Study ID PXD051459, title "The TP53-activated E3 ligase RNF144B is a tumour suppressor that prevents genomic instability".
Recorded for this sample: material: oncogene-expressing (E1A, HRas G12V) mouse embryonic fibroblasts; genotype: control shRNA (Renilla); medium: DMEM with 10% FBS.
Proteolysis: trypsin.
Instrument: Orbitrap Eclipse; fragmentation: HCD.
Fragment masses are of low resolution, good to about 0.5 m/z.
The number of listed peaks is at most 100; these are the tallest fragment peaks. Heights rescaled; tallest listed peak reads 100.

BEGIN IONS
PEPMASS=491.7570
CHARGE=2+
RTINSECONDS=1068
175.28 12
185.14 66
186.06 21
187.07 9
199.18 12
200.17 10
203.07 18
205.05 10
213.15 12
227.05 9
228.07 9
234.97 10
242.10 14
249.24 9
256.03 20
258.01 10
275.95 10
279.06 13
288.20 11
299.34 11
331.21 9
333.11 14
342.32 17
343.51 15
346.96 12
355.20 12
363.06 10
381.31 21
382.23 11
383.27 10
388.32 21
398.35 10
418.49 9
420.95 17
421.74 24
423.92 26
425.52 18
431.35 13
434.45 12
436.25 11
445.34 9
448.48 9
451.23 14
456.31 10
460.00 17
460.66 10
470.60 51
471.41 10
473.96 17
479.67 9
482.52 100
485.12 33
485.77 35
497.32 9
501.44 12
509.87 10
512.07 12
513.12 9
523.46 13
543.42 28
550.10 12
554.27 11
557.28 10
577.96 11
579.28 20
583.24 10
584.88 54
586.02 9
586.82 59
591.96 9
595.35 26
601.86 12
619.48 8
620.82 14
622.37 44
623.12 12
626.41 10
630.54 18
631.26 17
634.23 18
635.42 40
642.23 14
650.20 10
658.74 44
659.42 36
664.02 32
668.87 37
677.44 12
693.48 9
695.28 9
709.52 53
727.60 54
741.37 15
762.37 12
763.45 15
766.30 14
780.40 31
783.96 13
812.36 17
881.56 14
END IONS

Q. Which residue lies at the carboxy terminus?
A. Arginine (R)

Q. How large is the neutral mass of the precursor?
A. Mass (neutral) 981.499 Da, computed as (m/z − 1.00728) × 2.

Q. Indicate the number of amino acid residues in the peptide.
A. It has 9 residues.

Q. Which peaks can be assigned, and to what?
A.
y2 +LR	288.20
y4 +GH	482.52
y5 +I	595.35
y6 +N	709.52
y7 +A	780.40
b2 +DS	203.07
b4 +AN	388.32
b5 +I	501.44
b7 +GH	695.28
b2-H2O	185.14
b7-H2O	677.44
y1 or a2	175.28

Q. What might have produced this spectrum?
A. DSANIGHLR - confident

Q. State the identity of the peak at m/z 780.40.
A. That's y7 at m/z 780.40, in other words the last 7 residues (ANIGHLR), charge 1+.

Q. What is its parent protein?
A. Intermembrane lipid transfer protein VPS13C (Vps13c, Q8BX70), residues 3696 to 3704.

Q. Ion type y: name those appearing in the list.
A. y2, y4, y5, y6 and y7.

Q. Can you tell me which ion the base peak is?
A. The annotation at m/z 482.52 is y4, which stands for the last 4 residues (GHLR), charge 1+.